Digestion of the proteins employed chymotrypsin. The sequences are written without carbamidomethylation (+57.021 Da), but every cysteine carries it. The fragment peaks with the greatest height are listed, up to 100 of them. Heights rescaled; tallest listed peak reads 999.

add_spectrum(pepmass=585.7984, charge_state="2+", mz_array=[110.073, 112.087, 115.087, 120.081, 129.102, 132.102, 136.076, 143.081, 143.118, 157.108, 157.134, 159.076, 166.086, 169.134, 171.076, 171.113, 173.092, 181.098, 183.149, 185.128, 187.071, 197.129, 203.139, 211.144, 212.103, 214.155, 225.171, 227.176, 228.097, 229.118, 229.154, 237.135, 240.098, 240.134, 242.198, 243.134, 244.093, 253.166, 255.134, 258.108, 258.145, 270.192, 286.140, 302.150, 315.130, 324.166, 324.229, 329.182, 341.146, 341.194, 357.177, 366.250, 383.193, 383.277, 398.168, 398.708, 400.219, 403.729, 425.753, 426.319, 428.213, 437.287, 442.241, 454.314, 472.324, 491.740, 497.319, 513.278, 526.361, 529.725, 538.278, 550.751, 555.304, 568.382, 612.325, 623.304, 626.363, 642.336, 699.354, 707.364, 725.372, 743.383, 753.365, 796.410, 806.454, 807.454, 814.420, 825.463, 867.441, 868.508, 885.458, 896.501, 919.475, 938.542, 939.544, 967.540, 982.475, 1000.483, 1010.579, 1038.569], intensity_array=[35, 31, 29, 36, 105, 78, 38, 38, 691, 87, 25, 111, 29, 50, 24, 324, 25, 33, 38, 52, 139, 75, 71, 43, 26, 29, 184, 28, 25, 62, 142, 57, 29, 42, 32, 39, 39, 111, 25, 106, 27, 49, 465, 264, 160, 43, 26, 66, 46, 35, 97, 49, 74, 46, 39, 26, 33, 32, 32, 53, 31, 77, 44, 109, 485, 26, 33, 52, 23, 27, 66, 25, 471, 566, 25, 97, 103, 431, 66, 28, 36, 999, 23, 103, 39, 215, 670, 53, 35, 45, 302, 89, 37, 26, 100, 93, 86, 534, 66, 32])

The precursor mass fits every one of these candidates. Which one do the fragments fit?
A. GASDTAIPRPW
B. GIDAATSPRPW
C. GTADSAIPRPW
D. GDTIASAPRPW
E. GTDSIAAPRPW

Candidate B: GIDAATSPRPW. b and y ions matched to peaks: 2 for A, 11 for B, 3 for C, 2 for D and 3 for E.

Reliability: 0.99
Annotation: y2 = 302.150 | y4 = 555.304 | y5 = 642.336 | y6 = 743.383 | y7 = 814.420 | y8 = 885.458 | y9 = 1000.483 | b2 = 171.113 | b3 = 286.140 | b4 = 357.177 | b5 = 428.213 | y4-NH3 = 538.278 | y6-H2O = 725.372 | y7-H2O = 796.410 | y7-H2O(2+) = 398.708 | y8-H2O = 867.441 | y9-H2O = 982.475 | y9-H2O(2+) = 491.740 | a2 = 143.118 | a3 = 258.145 | a4 = 329.182 | a5 = 400.219 | AA-CO internal = 115.087 | AA internal = 143.081 | DA-CO internal = 159.076 | AT internal = 173.092 | DA internal = 187.071 | ID internal = 229.118 | DAA internal = 258.108 | SPR internal = 341.194 | TSPR internal = 442.241 | imm(R-NH3) = 112.087